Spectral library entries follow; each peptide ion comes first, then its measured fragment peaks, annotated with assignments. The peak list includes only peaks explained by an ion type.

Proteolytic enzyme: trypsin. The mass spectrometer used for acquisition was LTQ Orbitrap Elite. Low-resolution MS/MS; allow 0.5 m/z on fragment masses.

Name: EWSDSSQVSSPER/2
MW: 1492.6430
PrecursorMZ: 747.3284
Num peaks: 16
401.3 38 y3
402.3 8 y3 M+1
488.2 58 y4
575.3 100 y5
576.3 36 y5 M+1
674.5 37 y6
802.4 10 b7-H2O or y7
803.3 15 b7-NH3
820.4 18 b7
821.4 9 b7 M+1
901.5 11 b8-H2O
919.5 49 b8
978.5 14 a9
1006.5 21 b9
1161.6 8 y11-NH3
1178.7 8 y11
Assignment confidence: 0.99

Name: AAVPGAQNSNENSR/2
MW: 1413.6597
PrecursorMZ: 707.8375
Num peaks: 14
368.2 3 a5
396.2 4 b5
467.2 6 b6
587.4 100 y11(2+)
595.4 1 b7
619.4 10 y5
636.9 9 y12(2+)
689.3 16 y6-NH3
690.4 9 y6-NH3 M+1
892.5 6 b10-H2O
910.4 3 b10
948.5 5 y8
949.4 1 y8 M+1
1173.8 19 y11
Assignment confidence: 0.99